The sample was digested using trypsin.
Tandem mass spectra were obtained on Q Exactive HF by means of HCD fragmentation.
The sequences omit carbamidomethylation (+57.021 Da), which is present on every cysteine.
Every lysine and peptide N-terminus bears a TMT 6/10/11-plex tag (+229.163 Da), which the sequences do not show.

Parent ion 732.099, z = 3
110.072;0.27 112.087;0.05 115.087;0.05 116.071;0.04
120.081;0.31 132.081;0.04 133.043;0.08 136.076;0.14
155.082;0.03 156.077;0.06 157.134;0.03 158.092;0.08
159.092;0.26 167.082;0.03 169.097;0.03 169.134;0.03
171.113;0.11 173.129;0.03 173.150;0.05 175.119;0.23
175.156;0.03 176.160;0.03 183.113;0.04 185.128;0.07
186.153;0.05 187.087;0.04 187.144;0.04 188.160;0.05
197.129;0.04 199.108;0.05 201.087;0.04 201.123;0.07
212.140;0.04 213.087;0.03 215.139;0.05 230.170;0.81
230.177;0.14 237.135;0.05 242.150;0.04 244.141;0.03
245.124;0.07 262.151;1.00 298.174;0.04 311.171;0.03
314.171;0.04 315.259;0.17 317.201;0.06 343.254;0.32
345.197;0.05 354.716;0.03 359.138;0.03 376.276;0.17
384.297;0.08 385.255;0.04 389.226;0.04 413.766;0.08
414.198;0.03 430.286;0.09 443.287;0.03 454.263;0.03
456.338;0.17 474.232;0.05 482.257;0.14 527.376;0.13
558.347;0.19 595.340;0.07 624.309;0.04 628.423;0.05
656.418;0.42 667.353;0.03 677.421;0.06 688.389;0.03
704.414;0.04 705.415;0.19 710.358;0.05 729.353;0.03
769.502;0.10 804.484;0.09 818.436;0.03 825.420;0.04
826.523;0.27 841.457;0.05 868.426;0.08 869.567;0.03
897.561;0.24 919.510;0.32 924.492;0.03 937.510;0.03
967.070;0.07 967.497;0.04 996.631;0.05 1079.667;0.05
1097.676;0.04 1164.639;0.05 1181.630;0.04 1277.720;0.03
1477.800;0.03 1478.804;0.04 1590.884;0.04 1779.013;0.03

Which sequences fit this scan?
LLAEIGAVTLVSAPRPDSR (prob. 99%)

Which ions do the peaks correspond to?
* 112.087 = imm(R-NH3)
* 158.092 = y1-NH3
* 175.119 = y1
* 230.170 = tag ion
* 242.150 = int(IGA)
* 244.141 = y2-H2O
* 245.124 = y2-NH3
* 262.151 = y2
* 314.171 = int(LAE)
* 315.259 = a1
* 343.254 = b1
* 456.338 = b2
* 474.232 = y4
* 527.376 = b3
* 628.423 = a4
* 656.418 = b4
* 710.358 = y6-NH3
* 769.502 = b5
* 826.523 = b6
* 868.426 = y8-NH3
* 869.567 = a7
* 897.561 = b7
* 967.070 = b17²⁺
* 967.497 = y9-NH3
* 996.631 = b8
* 1079.667 = b9-H2O
* 1097.676 = b9
* 1181.630 = y11-NH3

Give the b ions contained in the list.
b1, b2, b3, b4, b5, b6, b7, b8, b9 and b17.

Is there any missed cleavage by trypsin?
Missed cleavages: none.

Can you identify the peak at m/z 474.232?
That peak, m/z 474.232, is y4: the last 4 residues (PDSR), charge 1+.